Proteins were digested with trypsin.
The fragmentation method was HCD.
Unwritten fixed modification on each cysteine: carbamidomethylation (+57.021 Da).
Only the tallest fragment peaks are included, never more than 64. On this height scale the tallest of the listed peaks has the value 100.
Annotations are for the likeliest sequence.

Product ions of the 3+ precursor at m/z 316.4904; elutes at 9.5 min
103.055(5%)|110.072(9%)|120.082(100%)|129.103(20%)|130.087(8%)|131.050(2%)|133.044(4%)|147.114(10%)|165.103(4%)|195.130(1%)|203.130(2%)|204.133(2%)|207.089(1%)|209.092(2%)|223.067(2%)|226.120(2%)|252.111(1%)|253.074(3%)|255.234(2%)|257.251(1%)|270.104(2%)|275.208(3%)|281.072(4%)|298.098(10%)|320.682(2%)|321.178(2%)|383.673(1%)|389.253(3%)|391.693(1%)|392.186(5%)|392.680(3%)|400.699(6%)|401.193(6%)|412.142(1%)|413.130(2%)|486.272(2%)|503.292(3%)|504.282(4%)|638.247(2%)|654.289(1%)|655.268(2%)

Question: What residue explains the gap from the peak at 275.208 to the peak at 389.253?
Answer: The spacing comes out at 114.045. That corresponds to asparagine (N), residue mass 114.043.

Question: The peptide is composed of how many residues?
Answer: Number of residues: 7.

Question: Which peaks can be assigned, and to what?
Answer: 120.082 = imm(F) | 129.103 = y1-18 | 147.114 = y1 | 298.098 = int(CH) | 110.072 = imm(H) | 130.087 = y1-17 | 400.699 = y6^2+ | 392.186 = y6-17^2+ | 133.044 = imm(C(cam)) | 389.253 = y3 | 275.208 = y2 | 503.292 = y4 | 320.682 = y5^2+ | 270.104 = int(CH-28) | 486.272 = y4-17 | 195.130 = y3^2+ | 412.142 = int(CHN) | 252.111 = int(HN)

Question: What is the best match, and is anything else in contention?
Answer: FCHNNKK, 0.99